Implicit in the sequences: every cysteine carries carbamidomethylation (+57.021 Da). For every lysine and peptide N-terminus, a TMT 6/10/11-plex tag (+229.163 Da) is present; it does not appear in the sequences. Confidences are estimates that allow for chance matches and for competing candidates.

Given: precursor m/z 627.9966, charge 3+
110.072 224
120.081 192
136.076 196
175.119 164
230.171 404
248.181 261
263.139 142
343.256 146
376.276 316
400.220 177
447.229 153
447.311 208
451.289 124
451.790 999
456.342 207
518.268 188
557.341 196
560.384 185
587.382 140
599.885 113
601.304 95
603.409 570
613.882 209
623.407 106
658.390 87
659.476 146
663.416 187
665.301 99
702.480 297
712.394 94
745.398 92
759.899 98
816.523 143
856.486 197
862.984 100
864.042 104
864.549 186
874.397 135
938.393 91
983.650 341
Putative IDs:
* ILFVNQGSEM[Oxidation]ASQGR, probability 99%
Modified residues: oxidation on M10
Share of listed intensity explained: 36%
Bonds covered: 10 of 14
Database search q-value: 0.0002
Protein match: Ufm1-specific protease 2 (Ufsp2, Q5XIB4)
Residues: 362-376
Species: Rattus norvegicus
Observed mass: 1880.968 Da
Order taken from the database: G7-E9, S12-G14
Peaks accounted for:
  120.081 imm(F)
  175.119 y1+
  230.171 tag ion
  343.256 b1+
  447.229 y4+
  456.342 b2+
  518.268 y5+
  601.304 y6-CH4SO+
  603.409 b3+
  665.301 y6+
  702.480 b4+
  816.523 b5+
  874.397 y9-CH4SO+
  938.393 y9+

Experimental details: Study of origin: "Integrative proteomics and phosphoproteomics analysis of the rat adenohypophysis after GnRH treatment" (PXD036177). The sample under study is from Rattus norvegicus. Recorded for this sample: material: adenohypophysis; multiplexed conditions: negative control and GnRH (gonadorelin) treated. Digested with trypsin. Instrument: Q Exactive HF, HCD.